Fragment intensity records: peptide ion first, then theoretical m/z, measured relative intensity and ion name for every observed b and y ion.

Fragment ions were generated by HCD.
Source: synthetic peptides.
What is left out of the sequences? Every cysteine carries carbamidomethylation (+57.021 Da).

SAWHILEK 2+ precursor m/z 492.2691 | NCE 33
147.113:769 [y1]
159.076:290 [b2]
276.155:290 [y2]
320.195:270 [y5^2]
345.156:60 [b3]
389.239:430 [y3]
413.235:579 [y6^2]
448.753:210 [y7^2]
482.215:549 [b4]
502.324:519 [y4]
595.299:440 [b5]
639.382:999 [y5]
708.383:210 [b6]
825.462:500 [y6]
837.425:130 [b7]
896.499:40 [y7]

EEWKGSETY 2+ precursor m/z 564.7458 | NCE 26
182.081:999 [y1]
259.092:130 [b2]
283.129:480 [y2]
435.703:20 [y7^2]
445.172:30 [b3]
474.209:20 [b8^2]
556.225:50 [y5]
630.288:10 [b5]
684.320:140 [y6]
717.320:30 [b6]
846.363:160 [b7]
870.399:380 [y7]
947.411:160 [b8]
999.442:30 [y8]

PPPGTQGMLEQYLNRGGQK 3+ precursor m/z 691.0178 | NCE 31
147.113:193 [y1]
195.113:123 [b2]
275.171:35 [y2]
386.725:35 [y7^2]
389.214:53 [y4]
468.257:35 [y8^2]
532.286:105 [y9^2]
578.293:35 [b6]
596.807:70 [y10^2]
635.315:105 [b7]
718.869:35 [y12^2]
747.380:105 [y13^2]
766.355:158 [b8]
772.442:210 [y7]
811.409:53 [y14^2]
841.920:35 [b15^2]
861.933:53 [y15^2]
870.430:35 [b16^2]
879.439:140 [b9]
890.444:140 [y16^2]
898.941:53 [b17^2]
935.506:228 [y8]
938.970:999 [y17^2]
962.970:53 [b18^2]
987.497:421 [y18^2]
1008.482:105 [b10]
1063.564:123 [y9]
1136.541:53 [b11]
1192.607:88 [y10]
1305.691:53 [y11]
1493.753:18 [y13]

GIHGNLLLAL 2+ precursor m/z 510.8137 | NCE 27
132.102:340 [y1]
203.139:669 [y2]
296.664:20 [b6^2]
308.172:20 [b3]
316.223:60 [y3]
353.206:170 [b7^2]
365.193:20 [b4]
409.748:130 [b8^2]
445.266:20 [b9^2]
479.236:40 [b5]
592.320:340 [b6]
705.404:999 [b7]
818.488:849 [b8]
889.525:360 [b9]

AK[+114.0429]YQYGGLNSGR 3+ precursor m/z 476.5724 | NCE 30
175.119:60 [y1]
232.140:70 [y2]
273.653:30 [y5^2]
303.156:30 [b4^2]
314.182:130 [b2]
319.172:230 [y3]
412.206:30 [y8^2]
433.215:999 [y4]
477.246:140 [b3]
546.299:170 [y5]
603.321:519 [y6]
605.304:280 [b4]
660.342:869 [y7]
768.367:30 [b5]
823.406:260 [y8]
825.389:30 [b6]
882.410:150 [b7]